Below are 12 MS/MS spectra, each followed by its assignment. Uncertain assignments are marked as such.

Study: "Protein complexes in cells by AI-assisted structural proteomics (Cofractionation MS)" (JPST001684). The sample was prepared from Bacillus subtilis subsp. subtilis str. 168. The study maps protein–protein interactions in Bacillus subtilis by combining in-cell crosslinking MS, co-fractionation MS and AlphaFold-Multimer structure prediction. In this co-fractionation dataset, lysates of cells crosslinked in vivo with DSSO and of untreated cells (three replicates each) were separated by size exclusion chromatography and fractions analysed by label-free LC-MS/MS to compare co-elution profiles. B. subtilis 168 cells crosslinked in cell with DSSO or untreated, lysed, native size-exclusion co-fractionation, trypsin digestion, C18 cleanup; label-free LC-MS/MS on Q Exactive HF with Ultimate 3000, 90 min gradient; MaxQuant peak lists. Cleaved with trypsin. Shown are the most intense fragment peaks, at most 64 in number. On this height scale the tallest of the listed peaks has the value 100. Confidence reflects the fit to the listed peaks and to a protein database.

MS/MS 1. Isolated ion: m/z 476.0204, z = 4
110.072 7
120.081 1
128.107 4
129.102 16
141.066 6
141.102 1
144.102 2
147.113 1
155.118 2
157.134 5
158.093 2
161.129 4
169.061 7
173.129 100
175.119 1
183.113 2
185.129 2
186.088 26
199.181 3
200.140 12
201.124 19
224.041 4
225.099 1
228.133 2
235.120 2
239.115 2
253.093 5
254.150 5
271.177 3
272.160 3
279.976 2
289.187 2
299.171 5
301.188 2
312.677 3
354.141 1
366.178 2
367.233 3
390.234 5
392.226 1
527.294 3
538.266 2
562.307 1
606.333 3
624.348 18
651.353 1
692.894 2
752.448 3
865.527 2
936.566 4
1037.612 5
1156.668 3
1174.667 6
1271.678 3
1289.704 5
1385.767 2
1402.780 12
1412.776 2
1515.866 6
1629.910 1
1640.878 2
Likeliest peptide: no peptide assigned

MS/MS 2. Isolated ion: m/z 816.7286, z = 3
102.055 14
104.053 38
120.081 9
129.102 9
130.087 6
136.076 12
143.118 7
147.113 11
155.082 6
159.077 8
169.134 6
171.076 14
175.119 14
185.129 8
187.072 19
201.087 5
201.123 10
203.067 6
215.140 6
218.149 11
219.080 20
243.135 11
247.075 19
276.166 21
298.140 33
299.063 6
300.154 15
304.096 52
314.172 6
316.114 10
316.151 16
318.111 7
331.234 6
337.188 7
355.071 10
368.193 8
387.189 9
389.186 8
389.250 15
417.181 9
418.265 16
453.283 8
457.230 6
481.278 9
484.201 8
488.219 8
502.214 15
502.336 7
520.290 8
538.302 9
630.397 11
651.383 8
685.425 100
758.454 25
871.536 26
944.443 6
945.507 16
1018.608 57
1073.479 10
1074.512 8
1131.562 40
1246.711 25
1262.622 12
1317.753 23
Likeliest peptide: DMGIALE[Methyl]EAELMGEEMPGLSLAK
P(correct): 0.40
Could also be: DMGIALEE[Methyl]AELMGEEMPGLSLAK (0.40)
Localization is not certain.
Annotation for the first candidate:
102.055 14 Imm-E
104.053 38 Imm-M
120.081 9 ?
129.102 9 y1-H2O
130.087 6 y1-NH3
136.076 12 ?
143.118 7 ?
147.113 11 y1
155.082 6 PG internal
159.077 8 GE-CO internal
169.134 6 ?
171.076 14 ?
175.119 14 ?
185.129 8 IA internal
187.072 19 GE internal
201.087 5 EA internal
201.123 10 y2-NH3
203.067 6 ?
215.140 6 EL-CO internal
218.149 11 y2
219.080 20 a2
243.135 11 EL internal
247.075 19 b2
276.166 21 ?
298.140 33 ?
299.063 6 ?
300.154 15 ?
304.096 52 b3
314.172 6 AEL internal
316.114 10 GEE internal
316.151 16 ?
318.111 7 MGE internal
331.234 6 y3
337.188 7 ?
355.071 10 ?
368.193 8 ?
387.189 9 ?
389.186 8 a4
389.250 15 ?
417.181 9 b4
418.265 16 y4
453.283 8 ?
457.230 6 ALE[Methyl]E internal
481.278 9 ?
484.201 8 ?
488.219 8 b5
502.214 15 ?
502.336 7 ?
520.290 8 ?
538.302 9 ?
630.397 11 ?
651.383 8 ?
685.425 100 y7
758.454 25 ?
871.536 26 ?
944.443 6 b9
945.507 16 y9
1018.608 57 ?
1073.479 10 b10
1074.512 8 ?
1131.562 40 y11
1246.711 25 ?
1262.622 12 y12
1317.753 23 ?

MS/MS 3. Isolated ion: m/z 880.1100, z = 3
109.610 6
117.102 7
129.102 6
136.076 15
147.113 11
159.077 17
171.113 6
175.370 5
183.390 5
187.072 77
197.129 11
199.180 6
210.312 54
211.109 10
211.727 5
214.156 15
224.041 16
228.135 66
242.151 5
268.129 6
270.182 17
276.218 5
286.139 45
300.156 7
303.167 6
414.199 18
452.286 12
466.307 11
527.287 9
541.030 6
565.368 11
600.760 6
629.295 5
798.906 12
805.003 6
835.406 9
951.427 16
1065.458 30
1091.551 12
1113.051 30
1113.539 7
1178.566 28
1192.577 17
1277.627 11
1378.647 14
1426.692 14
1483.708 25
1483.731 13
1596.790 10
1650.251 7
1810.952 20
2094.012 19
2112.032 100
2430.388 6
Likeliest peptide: GEVQIGEDTIIGPHTE[Methyl]IMNSAIGSR
P(correct): 0.40
Could also be: none
Annotation:
109.610 6 ?
117.102 7 ?
129.102 6 ?
136.076 15 ?
147.113 11 ?
159.077 17 a2
171.113 6 IG internal
175.370 5 ?
183.390 5 ?
187.072 77 b2
197.129 11 ?
199.180 6 ?
210.312 54 ?
211.109 10 ?
211.727 5 ?
214.156 15 QI-CO internal
224.041 16 ?
228.135 66 VQ internal
242.151 5 QI internal
268.129 6 b3-H2O
270.182 17 ?
276.218 5 ?
286.139 45 b3
300.156 7 IGE internal
303.167 6 ?
414.199 18 b4
452.286 12 ?
466.307 11 ?
527.287 9 b5
541.030 6 ?
565.368 11 ?
600.760 6 ?
629.295 5 ?
798.906 12 y15++
805.003 6 ?
835.406 9 y8
951.427 16 ?
1065.458 30 ?
1091.551 12 y10
1113.051 30 y21++
1113.539 7 ?
1178.566 28 ?
1192.577 17 y11
1277.627 11 ?
1378.647 14 ?
1426.692 14 y13
1483.708 25 ?
1483.731 13 y14
1596.790 10 y15
1650.251 7 ?
1810.952 20 y17
2094.012 19 y20-H2O
2112.032 100 y20
2430.388 6 ?

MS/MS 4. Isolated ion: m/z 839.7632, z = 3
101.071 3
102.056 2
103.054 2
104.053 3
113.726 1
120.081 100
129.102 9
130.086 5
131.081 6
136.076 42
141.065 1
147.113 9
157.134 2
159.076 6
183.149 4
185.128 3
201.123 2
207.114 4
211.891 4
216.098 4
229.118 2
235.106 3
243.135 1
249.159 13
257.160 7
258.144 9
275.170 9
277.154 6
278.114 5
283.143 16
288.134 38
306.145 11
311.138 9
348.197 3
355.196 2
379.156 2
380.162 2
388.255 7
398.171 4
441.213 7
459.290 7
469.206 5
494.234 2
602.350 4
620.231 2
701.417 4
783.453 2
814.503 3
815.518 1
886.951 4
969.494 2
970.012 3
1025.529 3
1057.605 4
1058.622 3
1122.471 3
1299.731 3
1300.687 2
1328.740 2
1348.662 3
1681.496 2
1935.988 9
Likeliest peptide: ASFYLYNTEEEIDKLVE[Methyl]ALQK
P(correct): 0.90
Could also be: none
Annotation:
101.071 3 Imm-Q
102.056 2 Imm-E
103.054 2 ?
104.053 3 ?
113.726 1 ?
120.081 100 Imm-F
129.102 9 y1-H2O
130.086 5 y1-NH3
131.081 6 a2
136.076 42 Imm-Y
141.065 1 b2-H2O
147.113 9 y1
157.134 2 AL-CO internal
159.076 6 b2
183.149 4 ?
185.128 3 AL internal
201.123 2 ID-CO internal
207.114 4 SF-CO internal
211.891 4 ?
216.098 4 NT internal
229.118 2 ID internal
235.106 3 SF internal
243.135 1 EI internal
249.159 13 YL-CO internal
257.160 7 y2-H2O
258.144 9 y2-NH3
275.170 9 y2
277.154 6 YL internal
278.114 5 YN internal
283.143 16 FY-CO internal
288.134 38 b3-H2O
306.145 11 b3
311.138 9 FY internal
348.197 3 ?
355.196 2 ?
379.156 2 ?
380.162 2 SFY-H2O internal
388.255 7 y3
398.171 4 SFY internal
441.213 7 a4
459.290 7 y4
469.206 5 b4
494.234 2 ?
602.350 4 y5
620.231 2 ?
701.417 4 y6
783.453 2 ?
814.503 3 y7
815.518 1 ?
886.951 4 ?
969.494 2 ?
970.012 3 ?
1025.529 3 ?
1057.605 4 ?
1058.622 3 ?
1122.471 3 ?
1299.731 3 y11
1300.687 2 ?
1328.740 2 ?
1348.662 3 ?
1681.496 2 ?
1935.988 9 y16

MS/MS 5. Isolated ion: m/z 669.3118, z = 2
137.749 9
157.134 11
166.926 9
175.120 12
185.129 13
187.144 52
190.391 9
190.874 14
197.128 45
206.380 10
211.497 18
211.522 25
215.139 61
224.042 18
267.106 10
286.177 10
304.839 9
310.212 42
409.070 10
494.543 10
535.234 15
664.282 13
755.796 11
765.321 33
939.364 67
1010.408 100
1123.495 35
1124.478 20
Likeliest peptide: ITLAC[+71.0371]TEC[+71.0371]GER
P(correct): 0.90
Could also be: none
Annotation:
137.749 9 ?
157.134 11 LA-CO internal
166.926 9 ?
175.120 12 y1
185.129 13 LA internal
187.144 52 a2
190.391 9 ?
190.874 14 ?
197.128 45 b2-H2O
206.380 10 ?
211.497 18 ?
211.522 25 ?
215.139 61 b2
224.042 18 ?
267.106 10 ?
286.177 10 TLA internal
304.839 9 ?
310.212 42 b3-H2O
409.070 10 ?
494.543 10 ?
535.234 15 y4
664.282 13 y5
755.796 11 ?
765.321 33 y6
939.364 67 y7
1010.408 100 y8
1123.495 35 y9
1124.478 20 ?

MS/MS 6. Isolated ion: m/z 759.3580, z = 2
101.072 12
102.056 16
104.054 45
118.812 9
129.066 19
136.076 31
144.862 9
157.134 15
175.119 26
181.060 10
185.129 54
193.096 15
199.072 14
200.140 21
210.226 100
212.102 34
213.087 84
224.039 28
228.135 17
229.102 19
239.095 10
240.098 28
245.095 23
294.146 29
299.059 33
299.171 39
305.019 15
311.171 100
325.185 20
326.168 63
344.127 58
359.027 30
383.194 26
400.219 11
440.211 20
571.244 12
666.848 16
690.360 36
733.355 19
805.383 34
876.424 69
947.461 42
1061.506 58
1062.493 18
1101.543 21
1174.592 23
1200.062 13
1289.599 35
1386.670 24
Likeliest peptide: MPDLNAADVE[Methyl]AAMR
P(correct): 0.80
Could also be: none
Annotation:
101.072 12 ?
102.056 16 ?
104.054 45 Imm-M
118.812 9 ?
129.066 19 ?
136.076 31 ?
144.862 9 ?
157.134 15 ?
175.119 26 y1
181.060 10 ?
185.129 54 ?
193.096 15 ?
199.072 14 ?
200.140 21 ?
210.226 100 ?
212.102 34 ?
213.087 84 ?
224.039 28 ?
228.135 17 ?
229.102 19 b2
239.095 10 ?
240.098 28 ?
245.095 23 ?
294.146 29 ?
299.059 33 ?
299.171 39 LNA internal
305.019 15 ?
311.171 100 ?
325.185 20 ?
326.168 63 PDL internal
344.127 58 b3
359.027 30 ?
383.194 26 ?
400.219 11 ?
440.211 20 PDLN internal
571.244 12 ?
666.848 16 ?
690.360 36 y6
733.355 19 ?
805.383 34 y7
876.424 69 y8
947.461 42 y9
1061.506 58 y10
1062.493 18 ?
1101.543 21 ?
1174.592 23 y11
1200.062 13 ?
1289.599 35 ?
1386.670 24 y13

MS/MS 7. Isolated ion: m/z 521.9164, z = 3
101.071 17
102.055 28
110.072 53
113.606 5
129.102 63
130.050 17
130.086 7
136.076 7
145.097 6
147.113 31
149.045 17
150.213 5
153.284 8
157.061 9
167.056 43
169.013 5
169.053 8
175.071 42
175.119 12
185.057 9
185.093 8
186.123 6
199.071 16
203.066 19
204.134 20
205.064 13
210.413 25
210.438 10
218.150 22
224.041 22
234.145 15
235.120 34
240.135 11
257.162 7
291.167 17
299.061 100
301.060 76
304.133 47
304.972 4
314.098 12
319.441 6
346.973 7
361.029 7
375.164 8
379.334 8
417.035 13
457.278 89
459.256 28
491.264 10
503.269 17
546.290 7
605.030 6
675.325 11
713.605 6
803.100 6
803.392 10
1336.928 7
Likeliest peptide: DSETAQKQESPASGK at M+1
P(correct): 0.99
Could also be: none
Annotation:
101.071 17 Imm-Q
102.055 28 Imm-E
110.072 53 ?
113.606 5 ?
129.102 63 y1-H2O
130.050 17 ?
130.086 7 y1-NH3
136.076 7 ?
145.097 6 ?
147.113 31 y1
149.045 17 ?
150.213 5 ?
153.284 8 ?
157.061 9 ?
167.056 43 ?
169.013 5 ?
169.053 8 ?
175.071 42 a2
175.119 12 ?
185.057 9 b2-H2O
185.093 8 ?
186.123 6 y2-H2O
199.071 16 ?
203.066 19 b2
204.134 20 y2
205.064 13 ?
210.413 25 ?
210.438 10 ?
218.150 22 ?
224.041 22 ?
234.145 15 ?
235.120 34 ?
240.135 11 ?
257.162 7 ?
291.167 17 y3
299.061 100 ?
301.060 76 ?
304.133 47 ?
304.972 4 ?
314.098 12 b3-H2O
319.441 6 ?
346.973 7 ?
361.029 7 ?
375.164 8 ?
379.334 8 ?
417.035 13 ?
457.278 89 ?
459.256 28 y5
491.264 10 ?
503.269 17 ?
546.290 7 y6
605.030 6 ?
675.325 11 y7
713.605 6 ?
803.100 6 ?
803.392 10 y8
1336.928 7 ?

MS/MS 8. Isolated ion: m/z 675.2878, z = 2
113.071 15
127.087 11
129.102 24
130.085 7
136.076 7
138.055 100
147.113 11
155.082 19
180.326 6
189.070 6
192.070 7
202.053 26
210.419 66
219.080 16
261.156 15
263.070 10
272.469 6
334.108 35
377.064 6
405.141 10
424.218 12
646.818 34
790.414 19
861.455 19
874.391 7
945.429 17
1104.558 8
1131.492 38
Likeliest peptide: AM[Oxidation]DAASSEFYNK
P(correct): 0.99
Could also be: none
Annotation:
113.071 15 ?
127.087 11 ?
129.102 24 y1-H2O
130.085 7 y1-NH3
136.076 7 Imm-Y
138.055 100 ?
147.113 11 y1
155.082 19 b2-CH4SO
180.326 6 ?
189.070 6 ?
192.070 7 ?
202.053 26 ?
210.419 66 ?
219.080 16 b2
261.156 15 y2
263.070 10 ?
272.469 6 ?
334.108 35 b3
377.064 6 ?
405.141 10 b4
424.218 12 y3
646.818 34 ?
790.414 19 ?
861.455 19 ?
874.391 7 y7
945.429 17 y8
1104.558 8 ?
1131.492 38 y10

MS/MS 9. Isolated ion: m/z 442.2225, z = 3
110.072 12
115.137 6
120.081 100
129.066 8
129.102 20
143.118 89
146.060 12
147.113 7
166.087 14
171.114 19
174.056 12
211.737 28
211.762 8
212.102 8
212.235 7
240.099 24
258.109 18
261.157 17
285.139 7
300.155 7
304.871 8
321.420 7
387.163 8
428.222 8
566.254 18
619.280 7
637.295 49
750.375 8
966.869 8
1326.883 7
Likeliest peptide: GIEQFLADW[Trp->Kynurenin]NK
P(correct): 0.90
Could also be: none
Annotation:
110.072 12 ?
115.137 6 ?
120.081 100 Imm-F
129.066 8 ?
129.102 20 y1-H2O
143.118 89 a2
146.060 12 ?
147.113 7 y1
166.087 14 ?
171.114 19 b2
174.056 12 ?
211.737 28 ?
211.762 8 ?
212.102 8 ?
212.235 7 ?
240.099 24 EQ-H2O internal
258.109 18 EQ internal
261.157 17 y2
285.139 7 ?
300.155 7 b3
304.871 8 ?
321.420 7 ?
387.163 8 ?
428.222 8 b4
566.254 18 y4
619.280 7 y5-H2O
637.295 49 y5
750.375 8 y6
966.869 8 ?
1326.883 7 ?

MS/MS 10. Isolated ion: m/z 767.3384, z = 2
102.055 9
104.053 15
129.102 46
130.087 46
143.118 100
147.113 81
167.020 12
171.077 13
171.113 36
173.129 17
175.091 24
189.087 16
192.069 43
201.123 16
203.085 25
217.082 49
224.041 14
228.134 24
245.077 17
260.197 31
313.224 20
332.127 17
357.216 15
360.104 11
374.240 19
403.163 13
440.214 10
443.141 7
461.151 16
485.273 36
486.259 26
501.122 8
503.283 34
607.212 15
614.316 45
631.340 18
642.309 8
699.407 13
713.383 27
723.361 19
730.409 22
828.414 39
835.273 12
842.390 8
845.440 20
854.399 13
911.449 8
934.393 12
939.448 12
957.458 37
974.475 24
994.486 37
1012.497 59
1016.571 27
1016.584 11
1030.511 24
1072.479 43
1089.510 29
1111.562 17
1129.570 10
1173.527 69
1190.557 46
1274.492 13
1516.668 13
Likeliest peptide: no peptide assigned

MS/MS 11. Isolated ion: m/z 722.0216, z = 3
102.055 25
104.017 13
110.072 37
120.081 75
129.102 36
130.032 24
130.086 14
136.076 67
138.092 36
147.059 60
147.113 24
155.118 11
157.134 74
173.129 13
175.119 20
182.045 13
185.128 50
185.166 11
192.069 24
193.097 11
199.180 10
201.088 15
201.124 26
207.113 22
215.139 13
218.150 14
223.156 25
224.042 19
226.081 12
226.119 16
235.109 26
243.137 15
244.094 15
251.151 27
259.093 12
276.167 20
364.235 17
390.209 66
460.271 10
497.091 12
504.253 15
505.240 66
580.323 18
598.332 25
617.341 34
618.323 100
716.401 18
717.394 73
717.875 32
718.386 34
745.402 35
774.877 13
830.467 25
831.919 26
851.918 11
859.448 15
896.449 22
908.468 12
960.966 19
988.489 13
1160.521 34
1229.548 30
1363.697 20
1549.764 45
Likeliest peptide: HIISFFNEGDC[+71.0371]LVLN[+0.9840]NTR
P(correct): 0.85
Could also be: none
Annotation:
102.055 25 Imm-E
104.017 13 ?
110.072 37 Imm-H
120.081 75 Imm-F
129.102 36 ?
130.032 24 ?
130.086 14 ?
136.076 67 ?
138.092 36 ?
147.059 60 ?
147.113 24 ?
155.118 11 ?
157.134 74 ?
173.129 13 ?
175.119 20 y1
182.045 13 ?
185.128 50 ?
185.166 11 ?
192.069 24 ?
193.097 11 ?
199.180 10 ?
201.088 15 ?
201.124 26 ?
207.113 22 ?
215.139 13 ?
218.150 14 ?
223.156 25 a2
224.042 19 ?
226.081 12 ?
226.119 16 ?
235.109 26 ?
243.137 15 ?
244.094 15 ?
251.151 27 b2
259.093 12 ?
276.167 20 y2
364.235 17 b3
390.209 66 y3
460.271 10 ?
497.091 12 ?
504.253 15 ?
505.240 66 y4
580.323 18 b5-H2O
598.332 25 b5
617.341 34 ?
618.323 100 y5
716.401 18 ?
717.394 73 y6
717.875 32 ?
718.386 34 ?
745.402 35 b6
774.877 13 ?
830.467 25 y7
831.919 26 ?
851.918 11 ?
859.448 15 b7
896.449 22 ?
908.468 12 ?
960.966 19 ?
988.489 13 b8
1160.521 34 b10
1229.548 30 ?
1363.697 20 ?
1549.764 45 ?

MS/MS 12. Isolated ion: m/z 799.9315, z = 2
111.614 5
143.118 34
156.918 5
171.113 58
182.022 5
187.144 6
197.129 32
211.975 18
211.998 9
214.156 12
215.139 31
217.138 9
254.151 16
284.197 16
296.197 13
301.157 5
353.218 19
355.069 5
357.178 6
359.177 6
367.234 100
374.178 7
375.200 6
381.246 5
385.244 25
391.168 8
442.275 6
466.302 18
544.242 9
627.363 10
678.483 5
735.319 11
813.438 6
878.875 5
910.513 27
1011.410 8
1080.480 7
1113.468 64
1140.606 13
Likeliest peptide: TLMIETPSVPGNLGR[Methyl]
P(correct): 0.35
Could also be: none
Annotation:
111.614 5 ?
143.118 34 ?
156.918 5 ?
171.113 58 ?
182.022 5 ?
187.144 6 a2
197.129 32 b2-H2O
211.975 18 ?
211.998 9 ?
214.156 12 ?
215.139 31 b2
217.138 9 ?
254.151 16 ?
284.197 16 ?
296.197 13 ?
301.157 5 ?
353.218 19 ?
355.069 5 ?
357.178 6 ?
359.177 6 ?
367.234 100 ?
374.178 7 ?
375.200 6 ?
381.246 5 ?
385.244 25 ?
391.168 8 ?
442.275 6 ?
466.302 18 ?
544.242 9 ?
627.363 10 y6
678.483 5 ?
735.319 11 ?
813.438 6 ?
878.875 5 ?
910.513 27 y9
1011.410 8 ?
1080.480 7 ?
1113.468 64 ?
1140.606 13 y11